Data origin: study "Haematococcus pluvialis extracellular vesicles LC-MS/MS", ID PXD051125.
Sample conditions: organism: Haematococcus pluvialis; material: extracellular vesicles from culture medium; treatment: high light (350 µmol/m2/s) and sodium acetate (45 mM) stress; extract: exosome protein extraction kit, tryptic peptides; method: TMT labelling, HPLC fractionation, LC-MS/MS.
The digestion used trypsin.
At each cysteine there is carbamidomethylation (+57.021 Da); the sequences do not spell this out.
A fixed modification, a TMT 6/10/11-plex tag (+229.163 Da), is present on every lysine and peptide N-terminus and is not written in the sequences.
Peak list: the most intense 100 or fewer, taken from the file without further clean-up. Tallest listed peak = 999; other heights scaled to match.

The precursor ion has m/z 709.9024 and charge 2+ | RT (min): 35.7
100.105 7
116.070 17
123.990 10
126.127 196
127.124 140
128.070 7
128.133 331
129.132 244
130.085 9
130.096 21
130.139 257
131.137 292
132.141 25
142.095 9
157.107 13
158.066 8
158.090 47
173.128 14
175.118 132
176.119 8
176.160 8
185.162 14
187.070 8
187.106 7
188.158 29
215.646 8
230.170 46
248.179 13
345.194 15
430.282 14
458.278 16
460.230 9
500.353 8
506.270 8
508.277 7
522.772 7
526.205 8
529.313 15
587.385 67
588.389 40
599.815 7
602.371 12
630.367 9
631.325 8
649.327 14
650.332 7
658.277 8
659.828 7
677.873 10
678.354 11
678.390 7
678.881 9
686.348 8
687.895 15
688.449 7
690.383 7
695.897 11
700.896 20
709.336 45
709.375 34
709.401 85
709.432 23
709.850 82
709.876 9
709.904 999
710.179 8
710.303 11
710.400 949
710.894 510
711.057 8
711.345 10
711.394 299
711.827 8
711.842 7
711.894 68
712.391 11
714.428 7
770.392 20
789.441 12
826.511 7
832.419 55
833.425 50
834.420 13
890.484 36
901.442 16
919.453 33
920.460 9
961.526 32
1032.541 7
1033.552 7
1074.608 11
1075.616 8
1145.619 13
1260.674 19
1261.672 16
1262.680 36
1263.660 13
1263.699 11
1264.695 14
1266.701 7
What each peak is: 126.127 -> reporter, 127.124 -> reporter, 128.133 -> reporter, 129.132 -> reporter, 130.139 -> reporter, 131.137 -> reporter, 132.141 -> reporter M+1, 157.107 -> y1-18, 158.090 -> y1-17, 175.118 -> y1, 230.170 -> cleaved tag, 345.194 -> b1, 430.282 -> a2, 458.278 -> b2, 500.353 -> y4, 529.313 -> b3, 587.385 -> y5, 588.389 -> y5 M+1, 602.371 -> a4, 630.367 -> b4, 700.896 -> parent-18(2+), 709.904 -> parent(2+), 710.400 -> parent(2+) M+1, 789.441 -> y7, 832.419 -> b6, 833.425 -> b6 M+1, 890.484 -> y8, 901.442 -> b7-18, 919.453 -> b7, 920.460 -> b7 M+1, 961.526 -> y9, 1032.541 -> b8, 1033.552 -> b8 M+1, 1074.608 -> y10, 1075.616 -> y10 M+1, 1145.619 -> b9
Peptide candidates:
* DIATSDSILVR, 99%
Modifications: only the fixed ones
Monoisotopic mass: 1417.7979 Da
Error: -5.4 ppm
Observed mass: 1417.790 Da